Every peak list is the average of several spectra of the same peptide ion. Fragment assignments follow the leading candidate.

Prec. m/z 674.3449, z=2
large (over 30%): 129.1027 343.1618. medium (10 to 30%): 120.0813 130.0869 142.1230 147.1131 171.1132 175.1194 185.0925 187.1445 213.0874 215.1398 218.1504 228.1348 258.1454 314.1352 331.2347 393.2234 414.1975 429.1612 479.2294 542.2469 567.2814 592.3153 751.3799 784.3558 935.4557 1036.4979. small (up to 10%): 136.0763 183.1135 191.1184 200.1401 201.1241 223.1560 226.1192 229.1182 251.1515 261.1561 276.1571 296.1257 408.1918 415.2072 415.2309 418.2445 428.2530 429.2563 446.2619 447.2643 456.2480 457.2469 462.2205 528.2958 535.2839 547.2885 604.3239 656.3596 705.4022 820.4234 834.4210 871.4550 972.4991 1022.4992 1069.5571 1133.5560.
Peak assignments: 129.1027 -> y1-H2O, 130.0869 -> y1-NH3, 147.1131 -> y1, 187.1445 -> a2, 215.1398 -> b2, 261.1561 -> y2, 296.1257 -> int PTD-H2O, 314.1352 -> int PTD, 408.1918 -> y3, 415.2309 -> y4-CH4SO, 429.1612 -> int PTDD, 479.2294 -> y4, 535.2839 -> y10-CH4SO++, 542.2469 -> int PTDDL, 567.2814 -> y10++, 592.3153 -> y5, 705.4022 -> y6, 820.4234 -> y7, 871.4550 -> y8-CH4SO, 935.4557 -> y8, 972.4991 -> y9-CH4SO, 1036.4979 -> y9, 1069.5571 -> y10-CH4SO, 1133.5560 -> y10
Proposed sequence: ITPTDDLIAM(+15.99)NK, almost certain
Mods: oxidation on M10 | Intensity explained: 47% | Backbone bonds with an ion: 10 of 11 | Order not fixed by the main ion series: I1-T2

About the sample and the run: Source species: Escherichia coli. Frag. method: HCD.